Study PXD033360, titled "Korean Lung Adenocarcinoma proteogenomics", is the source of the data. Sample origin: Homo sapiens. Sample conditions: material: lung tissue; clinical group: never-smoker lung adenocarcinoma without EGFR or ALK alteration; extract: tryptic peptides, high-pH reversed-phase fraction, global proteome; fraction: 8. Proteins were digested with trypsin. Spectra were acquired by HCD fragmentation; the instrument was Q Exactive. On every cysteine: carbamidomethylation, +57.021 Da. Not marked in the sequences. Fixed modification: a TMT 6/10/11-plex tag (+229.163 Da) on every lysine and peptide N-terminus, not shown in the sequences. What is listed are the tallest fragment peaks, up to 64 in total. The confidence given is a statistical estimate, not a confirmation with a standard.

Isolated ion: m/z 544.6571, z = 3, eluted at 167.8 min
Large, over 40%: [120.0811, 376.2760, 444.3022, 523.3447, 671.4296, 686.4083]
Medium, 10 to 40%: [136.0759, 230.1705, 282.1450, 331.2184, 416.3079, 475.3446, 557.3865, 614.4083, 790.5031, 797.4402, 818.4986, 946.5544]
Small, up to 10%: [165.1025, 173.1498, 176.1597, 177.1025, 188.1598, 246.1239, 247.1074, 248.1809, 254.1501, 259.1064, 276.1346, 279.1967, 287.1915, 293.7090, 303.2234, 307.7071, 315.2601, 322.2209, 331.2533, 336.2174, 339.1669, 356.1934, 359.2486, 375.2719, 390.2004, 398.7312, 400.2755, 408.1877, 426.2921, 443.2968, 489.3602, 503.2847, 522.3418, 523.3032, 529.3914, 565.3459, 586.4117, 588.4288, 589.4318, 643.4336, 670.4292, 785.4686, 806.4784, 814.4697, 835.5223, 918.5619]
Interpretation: TILGGFQYFK, probability 99%
Modified residues: only the fixed ones
Precursor mass error: +0.4 ppm
Intensity explained: 84%
Bonds covered: 9 of 9
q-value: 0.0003
Source protein: Lipase member H (LIPH, Q8WWY8)
Protein's organism: Homo sapiens
Neutral mass: 1630.949 Da
Order taken from the database: none
Peaks accounted for: imm F at 120.0811, imm Y at 136.0759, tag ion at 230.1705, int FQ at 276.1346, a1 at 303.2234, b1 at 331.2184, y1-NH3 at 359.2486, y1 at 376.2760, a2 at 416.3079, b2-H2O at 426.2921, b2 at 444.3022, y2 at 523.3447, a3 at 529.3914, b3 at 557.3865, a4 at 586.4117, b4 at 614.4083, a5 at 643.4336, b5 at 671.4296, y3 at 686.4083, a6 at 790.5031, y4-NH3 at 797.4402, y4 at 814.4697, b6 at 818.4986, a7 at 918.5619, b7 at 946.5544